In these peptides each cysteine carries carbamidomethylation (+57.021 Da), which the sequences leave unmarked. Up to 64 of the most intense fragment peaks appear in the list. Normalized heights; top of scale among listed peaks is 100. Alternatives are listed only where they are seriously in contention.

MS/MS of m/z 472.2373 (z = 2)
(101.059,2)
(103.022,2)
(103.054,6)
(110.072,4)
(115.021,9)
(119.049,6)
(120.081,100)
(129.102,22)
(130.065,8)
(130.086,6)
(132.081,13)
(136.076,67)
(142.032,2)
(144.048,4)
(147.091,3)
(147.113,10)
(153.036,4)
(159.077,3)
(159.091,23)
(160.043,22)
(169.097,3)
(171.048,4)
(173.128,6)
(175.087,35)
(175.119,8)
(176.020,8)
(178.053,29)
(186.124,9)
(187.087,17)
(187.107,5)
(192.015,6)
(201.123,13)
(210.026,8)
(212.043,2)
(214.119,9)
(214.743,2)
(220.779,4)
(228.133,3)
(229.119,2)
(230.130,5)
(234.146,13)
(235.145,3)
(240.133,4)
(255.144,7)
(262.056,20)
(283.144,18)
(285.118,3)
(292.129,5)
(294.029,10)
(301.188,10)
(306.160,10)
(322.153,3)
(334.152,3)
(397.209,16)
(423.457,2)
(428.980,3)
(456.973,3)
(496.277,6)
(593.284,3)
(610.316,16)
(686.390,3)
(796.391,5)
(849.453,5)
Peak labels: immonium F = 120.081; y1-H2O = 129.102; y1-NH3 = 130.086; immonium Y = 136.076; y1 = 147.113; immonium W = 159.091; internal NV-CO = 186.124; internal NV = 214.119; y2 = 234.146; y4-NH3++ = 240.133; a2 = 306.160; b2 = 334.152; y3 = 397.209; y4 = 496.277; y5-NH3 = 593.284; y5 = 610.316; y6 = 796.391
Best hit: FWNVYSK
How sure: 99%
Formula: C47H62N10O11
Calculated monoisotopic mass: 942.4600 Da
Order not fixed by the main ion series: none

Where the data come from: Protease: trypsin. Instrument for these spectra: Orbitrap Fusion. Note that fragments of known charge are reported as if singly charged.